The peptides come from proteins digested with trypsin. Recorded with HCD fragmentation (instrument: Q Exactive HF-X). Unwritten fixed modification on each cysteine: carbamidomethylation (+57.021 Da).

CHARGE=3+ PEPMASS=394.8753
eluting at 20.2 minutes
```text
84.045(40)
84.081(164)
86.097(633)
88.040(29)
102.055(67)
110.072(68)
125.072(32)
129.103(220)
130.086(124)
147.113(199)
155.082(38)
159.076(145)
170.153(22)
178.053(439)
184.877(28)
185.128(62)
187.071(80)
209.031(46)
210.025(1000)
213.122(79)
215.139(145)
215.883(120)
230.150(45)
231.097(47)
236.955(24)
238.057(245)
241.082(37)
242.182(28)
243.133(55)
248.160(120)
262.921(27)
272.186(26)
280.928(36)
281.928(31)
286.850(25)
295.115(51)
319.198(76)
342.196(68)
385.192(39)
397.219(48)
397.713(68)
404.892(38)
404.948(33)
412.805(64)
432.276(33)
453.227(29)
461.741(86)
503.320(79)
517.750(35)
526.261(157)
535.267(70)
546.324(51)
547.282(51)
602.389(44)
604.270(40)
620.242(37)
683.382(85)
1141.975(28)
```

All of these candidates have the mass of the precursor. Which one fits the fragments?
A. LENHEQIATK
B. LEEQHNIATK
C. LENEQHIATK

B, which is LEEQHNIATK.

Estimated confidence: almost certain, 99%
What each peak is: imm. E-H2O 84.045 | imm. K-NH3 84.081 | imm. L/I 86.097 | imm. E 102.055 | imm. H 110.072 | y1-H2O 129.103 | y1-NH3 130.086 | y1 147.113 | a2 215.139 | y2-H2O 230.150 | b2 243.133 | y2 248.160 | y3 319.198 | y6++ 342.196 | y7-H2O++ 397.219 | y7-NH3++ 397.713 | y4 432.276 | y8-H2O++ 461.741 | y9-H2O++ 526.261 | y9++ 535.267 | y5 546.324 | y6 683.382